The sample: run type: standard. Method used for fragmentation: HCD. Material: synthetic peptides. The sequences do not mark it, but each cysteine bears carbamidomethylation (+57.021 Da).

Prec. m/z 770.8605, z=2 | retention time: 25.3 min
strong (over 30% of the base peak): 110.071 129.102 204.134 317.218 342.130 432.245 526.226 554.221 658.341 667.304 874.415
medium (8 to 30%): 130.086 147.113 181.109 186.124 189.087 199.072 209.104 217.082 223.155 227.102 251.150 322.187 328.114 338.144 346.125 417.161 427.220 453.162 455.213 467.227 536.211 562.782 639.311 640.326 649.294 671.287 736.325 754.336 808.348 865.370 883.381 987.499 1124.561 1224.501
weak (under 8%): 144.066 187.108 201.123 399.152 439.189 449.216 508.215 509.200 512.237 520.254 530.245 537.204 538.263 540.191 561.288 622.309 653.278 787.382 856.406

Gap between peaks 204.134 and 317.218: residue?
The gap amounts to 113.084; the matching residue is leucine or isoleucine (L/I) at residue mass 113.084.

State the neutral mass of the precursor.
In daltons, 1539.706, from (m/z − 1.00728) × 2.

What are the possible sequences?
  DTEAHISEPEDLGK (confident)

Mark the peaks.
110.071 immonium H, 129.102 y1-H2O, 130.086 y1-NH3, 147.113 y1, 181.109 int AH-CO, 186.124 y2-H2O, 187.108 y2-NH3, 189.087 a2, 199.072 b2-H2O, 201.123 int IS, 204.134 y2, 209.104 int AH, 217.082 b2, 223.155 int HI-CO, 227.102 int EP, 251.150 int HI, 317.218 y3, 322.187 int AHI, 328.114 b3-H2O, 338.144 int EAH, 342.130 int PED, 346.125 b3, 399.152 b4-H2O, 417.161 b4, 427.220 int ISEP, 432.245 y4, 455.213 int PEDL, 467.227 int HISE, 512.237 int PEDLG, 526.226 a5, 536.211 b5-H2O, 554.221 b5, 561.288 y5, 562.782 y10^2, 639.311 a6, 640.326 y6-H2O, 649.294 b6-H2O, 658.341 y6, 667.304 b6, 736.325 b7-H2O, 754.336 b7, 787.382 y7, 856.406 y8-H2O, 865.370 b8-H2O, 874.415 y8, 883.381 b8, 987.499 y9, 1124.561 y10, 1224.501 b11

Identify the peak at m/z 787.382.
m/z 787.382 is identified as y7, representing the last 7 residues (EPEDLGK), charge 1+.

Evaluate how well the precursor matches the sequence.
Theory gives m/z 770.8599; the error is then +0.8 ppm.

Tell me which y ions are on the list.
y1, y2, y3, y4, y5, y6, y7, y8, y9 and y10.

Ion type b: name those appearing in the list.
b2, b3, b4, b5, b6, b7, b8 and b11.